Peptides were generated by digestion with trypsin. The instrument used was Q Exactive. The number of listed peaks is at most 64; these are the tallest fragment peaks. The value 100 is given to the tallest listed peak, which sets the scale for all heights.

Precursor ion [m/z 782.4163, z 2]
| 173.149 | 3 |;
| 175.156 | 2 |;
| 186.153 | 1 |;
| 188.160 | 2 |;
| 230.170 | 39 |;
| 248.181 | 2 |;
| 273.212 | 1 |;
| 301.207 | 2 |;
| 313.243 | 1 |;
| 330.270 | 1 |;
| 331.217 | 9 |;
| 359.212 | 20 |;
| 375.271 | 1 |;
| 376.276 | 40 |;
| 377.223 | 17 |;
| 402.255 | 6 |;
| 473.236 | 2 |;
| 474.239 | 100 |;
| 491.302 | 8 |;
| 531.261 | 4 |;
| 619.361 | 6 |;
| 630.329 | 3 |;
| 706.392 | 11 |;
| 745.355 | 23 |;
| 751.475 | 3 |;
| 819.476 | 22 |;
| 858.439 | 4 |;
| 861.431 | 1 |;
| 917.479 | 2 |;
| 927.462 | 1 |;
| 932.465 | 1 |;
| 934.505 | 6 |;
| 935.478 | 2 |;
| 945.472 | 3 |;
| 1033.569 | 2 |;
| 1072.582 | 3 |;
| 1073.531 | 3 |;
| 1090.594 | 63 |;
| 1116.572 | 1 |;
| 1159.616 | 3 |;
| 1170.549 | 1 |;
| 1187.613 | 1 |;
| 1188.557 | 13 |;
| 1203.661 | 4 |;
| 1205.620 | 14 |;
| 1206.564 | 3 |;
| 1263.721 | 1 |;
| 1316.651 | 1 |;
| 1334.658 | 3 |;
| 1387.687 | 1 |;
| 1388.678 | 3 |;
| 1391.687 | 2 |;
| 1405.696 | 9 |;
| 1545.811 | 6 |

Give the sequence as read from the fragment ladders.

The 2+ precursor ion, m/z 782.4163, has neutral mass 1562.818 Da.

y ladder (C-terminus first), start = water + proton (19.018):
y1 376.276: +357.258 = K(+229.16)
y2 491.302: +115.026 = D
y3 619.361: +128.059 = Q
y4 706.392: +87.031 = S
y5 819.476: +113.084 = L/I
y6 934.505: +115.029 = D
y7 1033.569: +99.064 = V
y8 1090.594: +57.025 = G
y9 1205.620: +115.026 = maybe D
What remains between the final y ion and the whole peptide (MH+)? 358.21 = E with the terminal +229.16

The b series goes from the N-terminus, and its starting value is a proton (1.007):
b1 359.212: +358.205 = E with the terminal +229.16
b2 474.239: +115.027 = maybe D
b3 531.261: +57.022 = G
b4 630.329: +99.068 = V
b5 745.355: +115.026 = D
b6 858.439: +113.084 = L/I
b7 945.472: +87.033 = S
b8 1073.531: +128.059 = Q
b9 1188.557: +115.026 = D
Remainder from the last b ion to MH+ minus water: 357.26 = K(+229.16)

These steps get as far as (tmt)-E(115.027 Da)GVDLSQDK(tmt), leaving the gaps open. L is written for L/I.

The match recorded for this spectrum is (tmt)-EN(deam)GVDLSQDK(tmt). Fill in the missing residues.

The gap of 115.027 is N(deam), calculated 115.027.
Calculated mass 1562.819 Da; observed 1562.818 Da.

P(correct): 99%
Marked peaks:
m/z 230.170: tag ion
m/z 331.217: a1
m/z 359.212: b1
m/z 376.276: y1
m/z 474.239: b2
m/z 491.302: y2
m/z 531.261: b3
m/z 619.361: y3
m/z 630.329: b4
m/z 706.392: y4
m/z 745.355: b5
m/z 819.476: y5
m/z 858.439: b6
m/z 917.479: y6-NH3
m/z 927.462: b7-H2O
m/z 934.505: y6
m/z 945.472: b7
m/z 1033.569: y7
m/z 1072.582: y8-H2O
m/z 1073.531: b8
m/z 1090.594: y8
m/z 1170.549: b9-H2O
m/z 1187.613: y9-H2O
m/z 1188.557: b9
m/z 1205.620: y9